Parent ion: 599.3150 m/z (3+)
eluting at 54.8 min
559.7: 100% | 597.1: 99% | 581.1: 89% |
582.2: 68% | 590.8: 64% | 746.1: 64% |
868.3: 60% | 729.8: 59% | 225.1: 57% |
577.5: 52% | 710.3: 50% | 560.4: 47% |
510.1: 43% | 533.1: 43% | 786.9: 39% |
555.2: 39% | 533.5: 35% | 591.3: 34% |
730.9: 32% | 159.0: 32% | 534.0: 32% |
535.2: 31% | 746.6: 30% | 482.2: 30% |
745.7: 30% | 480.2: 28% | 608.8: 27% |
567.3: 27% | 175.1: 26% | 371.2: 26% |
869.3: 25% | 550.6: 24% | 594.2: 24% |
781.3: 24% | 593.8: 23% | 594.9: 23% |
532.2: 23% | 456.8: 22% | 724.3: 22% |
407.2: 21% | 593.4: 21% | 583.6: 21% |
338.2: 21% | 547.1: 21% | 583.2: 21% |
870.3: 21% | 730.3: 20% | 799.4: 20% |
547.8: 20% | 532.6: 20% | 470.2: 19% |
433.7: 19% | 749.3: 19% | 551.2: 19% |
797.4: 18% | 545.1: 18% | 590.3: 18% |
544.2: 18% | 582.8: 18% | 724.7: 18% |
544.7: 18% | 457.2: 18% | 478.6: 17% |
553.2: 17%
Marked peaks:
175.1	y1
371.2	y3
555.2	y5
749.3	y7
608.8	y11++
729.8	y14++
786.9	y15++
225.1	b2
338.2	b3
553.2	b11++
593.4	precursor-H2O+++
ID: SHIGANPQNQGHALPVR
Certainty: firm
Elemental formula: C76H122N28O23
Error: -0.3 ppm
Intensity explained: 17%
Bonds covered: 8 of 16
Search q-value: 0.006
Source protein: Mitochondrial ribonuclease P catalytic subunit (Prorp, Q8JZY4)
Location: 93-109
Stretches of unproven order: S1-H2, G4-N6, P7-Q10, A13-L14, P15-V16

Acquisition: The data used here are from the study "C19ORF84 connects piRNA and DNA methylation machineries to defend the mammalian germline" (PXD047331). The material is from Mus musculus. Digestion of the proteins employed trypsin. MS instrument: Orbitrap Fusion Lumos | fragmentation: HCD. Expect fragment mass errors of up to 0.5 m/z.